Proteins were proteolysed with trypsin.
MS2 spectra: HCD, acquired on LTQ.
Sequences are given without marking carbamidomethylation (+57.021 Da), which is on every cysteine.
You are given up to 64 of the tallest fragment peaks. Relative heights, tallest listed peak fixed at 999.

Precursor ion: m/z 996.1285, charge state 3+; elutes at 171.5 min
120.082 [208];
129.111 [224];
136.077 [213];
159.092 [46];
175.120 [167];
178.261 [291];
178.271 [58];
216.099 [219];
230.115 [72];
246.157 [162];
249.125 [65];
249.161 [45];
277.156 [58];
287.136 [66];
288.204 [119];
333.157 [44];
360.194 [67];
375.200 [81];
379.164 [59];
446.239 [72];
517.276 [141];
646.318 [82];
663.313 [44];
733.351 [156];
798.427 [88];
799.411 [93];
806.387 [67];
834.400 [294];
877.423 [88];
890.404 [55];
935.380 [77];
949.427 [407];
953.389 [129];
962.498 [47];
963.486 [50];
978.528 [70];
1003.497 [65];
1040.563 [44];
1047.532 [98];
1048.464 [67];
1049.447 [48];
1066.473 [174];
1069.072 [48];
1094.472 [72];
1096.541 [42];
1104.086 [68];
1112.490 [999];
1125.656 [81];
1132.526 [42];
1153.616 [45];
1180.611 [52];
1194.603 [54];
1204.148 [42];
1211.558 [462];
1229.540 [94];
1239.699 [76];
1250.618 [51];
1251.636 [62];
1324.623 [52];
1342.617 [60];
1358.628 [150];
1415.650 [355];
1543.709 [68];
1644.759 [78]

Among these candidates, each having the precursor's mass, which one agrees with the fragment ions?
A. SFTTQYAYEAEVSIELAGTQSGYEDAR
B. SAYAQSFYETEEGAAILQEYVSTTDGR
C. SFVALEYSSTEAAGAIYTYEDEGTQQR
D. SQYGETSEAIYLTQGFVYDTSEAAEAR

(D)
Matched ions (b and y): 3 for A, 1 for B, 1 for C and 21 for D.

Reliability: 0.99
Annotated peaks:
120.082: imm. F
136.077: imm. Y
175.120: y1
216.099: b2
230.115: internal TQ
246.157: y2
249.161: internal IY-28
277.156: internal IY
287.136: internal TQG
333.157: internal QGF
375.200: y3
379.164: b3
446.239: y4
517.276: y5
646.318: y6
733.351: y7
834.400: y8
935.380: b9-18
949.427: y9
953.389: b9
1048.464: b10-18
1049.447: b10-17
1066.473: b10
1094.472: y10-18
1112.490: y10
1211.558: y11
1229.540: b11
1324.623: b12-18
1342.617: b12
1358.628: y12
1415.650: y13
1543.709: y14
1644.759: y15